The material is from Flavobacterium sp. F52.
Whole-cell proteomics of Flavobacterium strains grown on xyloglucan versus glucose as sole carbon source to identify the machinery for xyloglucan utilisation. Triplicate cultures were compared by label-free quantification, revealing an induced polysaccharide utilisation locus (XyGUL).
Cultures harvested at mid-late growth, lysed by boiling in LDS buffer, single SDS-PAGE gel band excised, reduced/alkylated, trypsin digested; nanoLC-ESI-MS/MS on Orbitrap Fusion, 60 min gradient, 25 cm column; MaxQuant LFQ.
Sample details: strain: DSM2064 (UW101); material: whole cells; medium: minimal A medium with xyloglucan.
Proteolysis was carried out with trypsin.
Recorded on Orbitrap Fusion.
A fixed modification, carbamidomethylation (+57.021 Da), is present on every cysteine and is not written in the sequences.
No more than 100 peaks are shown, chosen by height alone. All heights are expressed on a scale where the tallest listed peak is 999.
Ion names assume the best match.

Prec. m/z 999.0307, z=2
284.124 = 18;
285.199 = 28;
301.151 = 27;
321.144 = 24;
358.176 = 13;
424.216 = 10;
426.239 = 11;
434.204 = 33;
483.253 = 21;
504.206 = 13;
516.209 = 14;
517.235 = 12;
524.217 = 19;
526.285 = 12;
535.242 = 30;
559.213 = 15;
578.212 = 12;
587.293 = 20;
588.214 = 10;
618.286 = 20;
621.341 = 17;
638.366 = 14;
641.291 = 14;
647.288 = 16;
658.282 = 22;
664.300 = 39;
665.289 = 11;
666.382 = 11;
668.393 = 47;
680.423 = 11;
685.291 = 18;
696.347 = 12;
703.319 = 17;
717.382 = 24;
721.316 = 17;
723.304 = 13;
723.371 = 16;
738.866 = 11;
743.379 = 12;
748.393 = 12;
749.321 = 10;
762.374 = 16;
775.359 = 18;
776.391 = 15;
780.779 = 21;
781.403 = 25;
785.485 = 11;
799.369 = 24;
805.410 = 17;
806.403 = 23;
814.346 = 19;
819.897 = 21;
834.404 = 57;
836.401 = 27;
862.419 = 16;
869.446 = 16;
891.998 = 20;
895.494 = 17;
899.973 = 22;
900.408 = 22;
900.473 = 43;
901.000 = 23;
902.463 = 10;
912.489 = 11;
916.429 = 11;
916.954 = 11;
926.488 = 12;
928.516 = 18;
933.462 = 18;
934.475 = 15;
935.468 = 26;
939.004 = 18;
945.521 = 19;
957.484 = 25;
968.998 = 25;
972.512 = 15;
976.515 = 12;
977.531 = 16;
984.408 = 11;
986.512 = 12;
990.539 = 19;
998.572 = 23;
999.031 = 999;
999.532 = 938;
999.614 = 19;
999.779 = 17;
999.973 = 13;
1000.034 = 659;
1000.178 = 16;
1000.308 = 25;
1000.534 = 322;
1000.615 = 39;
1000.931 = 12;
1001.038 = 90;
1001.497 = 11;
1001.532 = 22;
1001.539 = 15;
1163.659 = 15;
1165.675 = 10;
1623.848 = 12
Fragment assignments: {"666.382": "y5", "781.403": "y6 +D", "1163.659": "y10", "434.204": "b4", "535.242": "b5 +T", "664.300": "b6 +E", "721.316": "b7 +G", "834.404": "b8 +I", "933.462": "b9 +V", "869.446": "b16^2", "517.235": "b5-H2O", "703.319": "b7-H2O", "916.429": "b9-NH3", "806.403": "a8", "990.539": "precursor-NH3^2", "999.031": "precursor^2", "999.532": "precursor^2+i"}
Peptide matches:
#1 AQFSTEGIVGLLDKYDIK - 0.99
Formula: C91H145N21O29
Mass error: -2.4 ppm
Intensity explained: 48%
Cleavages seen: 9 of 17
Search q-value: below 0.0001
Order taken from the database: A1-S4, G10-L12, K14-D16, I17-K18